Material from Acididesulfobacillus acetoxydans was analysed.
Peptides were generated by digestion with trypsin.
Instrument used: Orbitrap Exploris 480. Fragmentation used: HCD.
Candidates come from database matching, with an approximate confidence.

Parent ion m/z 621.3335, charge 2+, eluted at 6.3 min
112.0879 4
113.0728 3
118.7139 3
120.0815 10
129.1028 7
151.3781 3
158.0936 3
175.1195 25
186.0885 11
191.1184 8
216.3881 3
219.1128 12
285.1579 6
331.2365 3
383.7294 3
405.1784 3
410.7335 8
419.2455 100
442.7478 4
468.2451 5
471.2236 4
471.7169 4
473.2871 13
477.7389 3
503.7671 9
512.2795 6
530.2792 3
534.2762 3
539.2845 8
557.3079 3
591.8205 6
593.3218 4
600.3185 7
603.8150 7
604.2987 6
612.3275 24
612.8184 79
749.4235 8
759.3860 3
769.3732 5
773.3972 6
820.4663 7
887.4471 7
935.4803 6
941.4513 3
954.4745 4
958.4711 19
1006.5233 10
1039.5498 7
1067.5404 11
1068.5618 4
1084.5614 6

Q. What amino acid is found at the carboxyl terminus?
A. Arginine (R).

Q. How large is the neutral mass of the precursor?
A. 1240.652 Da, which is the difference m/z − 1.00728 multiplied by 2.

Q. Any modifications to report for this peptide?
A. No, none to report.

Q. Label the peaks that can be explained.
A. y1 +R at 175.1195, y4 +GQL at 473.2871, y6²⁺ +HR at 383.7294, y7²⁺ +A at 419.2455, y9²⁺ +AD at 512.2795, b2 +FA at 219.1128, b4 +AD at 405.1784, b7 +AHR at 769.3732, b9²⁺ +GQ at 477.7389, b10 +L at 1067.5404, b10²⁺ at 534.2762, y1-NH3 at 158.0936, y6-NH3 at 749.4235, y7-NH3 at 820.4663, y7-NH3²⁺ at 410.7335, y8-NH3 at 935.4803, y8-NH3²⁺ at 468.2451, y9-NH3 at 1006.5233, y9-NH3²⁺ at 503.7671, y10-NH3²⁺ at 539.2845, a2 at 191.1184, a10 at 1039.5498, precursor-H2O²⁺ at 612.3275, precursor-NH3²⁺ at 612.8184, internal-GQ at 186.0885, immonium R-NH3 at 112.0879, immonium F at 120.0815

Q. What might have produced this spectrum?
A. {"FAADAHRGQLR": 0.99}

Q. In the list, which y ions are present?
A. y1, y4, y6, y7 and y9.

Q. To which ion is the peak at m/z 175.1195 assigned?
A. The peak at m/z 175.1195 is assigned to y1, which represents the last residue (R), charge 1+.